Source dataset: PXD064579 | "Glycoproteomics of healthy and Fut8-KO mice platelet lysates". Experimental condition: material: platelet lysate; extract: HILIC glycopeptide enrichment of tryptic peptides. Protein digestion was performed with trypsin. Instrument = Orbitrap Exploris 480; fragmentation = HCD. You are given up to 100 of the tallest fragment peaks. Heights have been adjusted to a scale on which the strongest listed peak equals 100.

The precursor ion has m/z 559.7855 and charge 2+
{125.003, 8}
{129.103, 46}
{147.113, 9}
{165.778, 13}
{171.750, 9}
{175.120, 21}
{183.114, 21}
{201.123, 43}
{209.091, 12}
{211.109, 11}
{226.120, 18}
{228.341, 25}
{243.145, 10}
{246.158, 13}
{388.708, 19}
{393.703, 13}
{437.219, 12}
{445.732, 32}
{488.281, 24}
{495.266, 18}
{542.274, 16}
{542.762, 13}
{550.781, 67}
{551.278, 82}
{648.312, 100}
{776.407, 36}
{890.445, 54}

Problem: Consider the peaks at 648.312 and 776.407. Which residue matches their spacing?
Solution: Difference 128.095, in line with lysine (K) (residue mass 128.095).

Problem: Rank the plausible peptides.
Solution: EVNKC[Carbamidomethyl]EIAR
P(correct): 99%

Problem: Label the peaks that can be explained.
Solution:
175.120 → y1
246.158 → y2
488.281 → y4
648.312 → y5
776.407 → y6
388.708 → y6^2
890.445 → y7
445.732 → y7^2
495.266 → y8^2
437.219 → y7-NH3^2
211.109 → b2-H2O
201.123 → a2
550.781 → precursor-H2O^2
551.278 → precursor-NH3^2
243.145 → int NK

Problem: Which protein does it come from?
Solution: Coronin-1A (Coro1a, O89053), residues 328 to 336.

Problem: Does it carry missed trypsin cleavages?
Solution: 1 altogether: after K4.

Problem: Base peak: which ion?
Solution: The m/z 648.312 peak is y5, meaning the last 5 residues (CEIAR), charge 1+.